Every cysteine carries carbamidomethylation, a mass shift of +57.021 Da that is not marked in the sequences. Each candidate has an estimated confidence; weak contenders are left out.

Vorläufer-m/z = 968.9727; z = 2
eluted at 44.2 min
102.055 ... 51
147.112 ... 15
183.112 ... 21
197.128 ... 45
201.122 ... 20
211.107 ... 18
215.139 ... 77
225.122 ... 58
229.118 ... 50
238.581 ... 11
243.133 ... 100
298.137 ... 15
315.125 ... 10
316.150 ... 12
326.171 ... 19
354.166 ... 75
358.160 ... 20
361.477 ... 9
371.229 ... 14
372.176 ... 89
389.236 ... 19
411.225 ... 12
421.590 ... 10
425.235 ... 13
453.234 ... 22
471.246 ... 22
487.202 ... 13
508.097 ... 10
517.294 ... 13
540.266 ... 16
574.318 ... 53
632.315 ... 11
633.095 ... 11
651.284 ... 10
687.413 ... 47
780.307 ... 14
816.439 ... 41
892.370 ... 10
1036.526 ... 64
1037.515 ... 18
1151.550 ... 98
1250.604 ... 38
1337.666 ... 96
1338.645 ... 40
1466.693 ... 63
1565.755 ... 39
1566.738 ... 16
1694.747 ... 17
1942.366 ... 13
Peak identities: 147.112: y1 +K | 389.236: y3 +EI | 517.294: y4 +Q | 574.318: y5 +G | 687.413: y6 +L | 816.439: y7 +E | 1036.526: y9 +GY | 1151.550: y10 +D | 1250.604: y11 +V | 1337.666: y12 +S | 1466.693: y13 +E | 1565.755: y14 +V | 243.133: b2 +EL | 372.176: b3 +E | 471.246: b4 +V | 371.229: y3-H2O | 225.122: b2-H2O | 354.166: b3-H2O | 453.234: b4-H2O | 102.055: a1 | 215.139: a2 | 201.122: EV-CO internal | 211.107: EV-H2O internal | 229.118: EV internal | 298.137: VES-H2O internal | 316.150: VES internal | 358.160: EVE internal
Best candidate: ELEVESVDGYELGQEIK
Estimated probability: 0.99
Alternatives: none found
Mass error: -0.2 ppm
Matched intensity: 78%
Cleavages seen: 13 of 16
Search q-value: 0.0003
Measured neutral mass: 1935.931 Da

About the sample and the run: Protease for the digest: trypsin. Instrument: Q Exactive HF, HCD.